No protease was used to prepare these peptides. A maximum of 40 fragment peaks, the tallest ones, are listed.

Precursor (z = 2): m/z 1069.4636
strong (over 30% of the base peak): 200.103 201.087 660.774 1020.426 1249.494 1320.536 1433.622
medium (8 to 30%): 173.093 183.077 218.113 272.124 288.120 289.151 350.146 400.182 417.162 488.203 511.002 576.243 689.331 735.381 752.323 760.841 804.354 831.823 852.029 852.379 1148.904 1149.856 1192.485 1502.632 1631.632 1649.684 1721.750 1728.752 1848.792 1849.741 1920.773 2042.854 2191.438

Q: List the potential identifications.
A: {"(pyro)-QTHPELDTDGDGALSEAEAQA": "99%"}

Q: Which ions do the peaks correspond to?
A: 200.103 is y2-H2O | 201.087 is y2-NH3 | 218.113 is y2 | 272.124 is y3-NH3 | 288.120 is internal SEA | 289.151 is y3 | 350.146 is b3 | 400.182 is y4-H2O | 417.162 is internal SEAE | 576.243 is b5 | 660.774 is b13^2 | 689.331 is b6 | 752.323 is b15-NH3^2 | 760.841 is b15^2 | 804.354 is b7 | 1020.426 is b9 | 1192.485 is b11 | 1249.494 is b12 | 1320.536 is b13 | 1433.622 is b14 | 1502.632 is b15-H2O | 1649.684 is b16

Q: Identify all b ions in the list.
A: b3, b5, b6, b7, b9, b11, b12, b13, b14, b15 and b16.

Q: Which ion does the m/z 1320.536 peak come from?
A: m/z 1320.536 is b13: the first 13 residues (QTHPELDTDGDGA), charge 1+.